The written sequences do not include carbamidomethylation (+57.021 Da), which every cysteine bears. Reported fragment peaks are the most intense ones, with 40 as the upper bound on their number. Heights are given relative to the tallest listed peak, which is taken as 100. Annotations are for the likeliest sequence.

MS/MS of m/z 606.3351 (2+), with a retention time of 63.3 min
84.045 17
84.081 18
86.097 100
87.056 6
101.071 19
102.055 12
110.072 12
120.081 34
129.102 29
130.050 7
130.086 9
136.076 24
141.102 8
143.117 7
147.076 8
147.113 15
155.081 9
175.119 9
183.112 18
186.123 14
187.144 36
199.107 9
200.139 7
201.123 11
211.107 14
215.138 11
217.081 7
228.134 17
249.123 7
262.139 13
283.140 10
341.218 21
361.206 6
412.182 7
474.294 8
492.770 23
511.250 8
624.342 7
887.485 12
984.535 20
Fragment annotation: 84.045 -> imm. E-H2O; 84.081 -> imm. K-NH3; 86.097 -> imm. L/I; 87.056 -> imm. N; 101.071 -> imm. Q; 102.055 -> imm. E; 129.102 -> y1-H2O; 130.086 -> y1-NH3; 147.113 -> y1; 200.139 -> a2; 211.107 -> b2-NH3; 228.134 -> b2; 262.139 -> y2; 283.140 -> int PGQ; 361.206 -> y3; 412.182 -> int PGQE; 474.294 -> y4; 492.770 -> y9++; 511.250 -> int PGQEV; 887.485 -> y8; 984.535 -> y9
Best match: LNPGQEVLVDK
Probability: 0.99
PTMs: none | Calculated mass: 1210.6558 Da | Mass error: -0.1 ppm | Matched intensity: 59% | Protein match: Ryanodine receptor 3 isoform X1 (ryr3, A0A8M3ALN1) | Measured neutral mass: 1210.656 Da | Order not fixed by the main ion series: L1-N2, G4-V7

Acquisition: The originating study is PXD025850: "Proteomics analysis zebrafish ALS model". organism=Danio rerio. Proteomics of 6 day old zebrafish larvae comparing a stable C9orf72 knockdown line (C9-miR, synthetic miRNA) with wild-type siblings. The study asks how reduced C9orf72 function alters the larval proteome in an ALS/FTD model. Experimental condition: material: whole larvae; time: 6 days post fertilization. Protease used: trypsin. The instrument in this experiment was Q Exactive.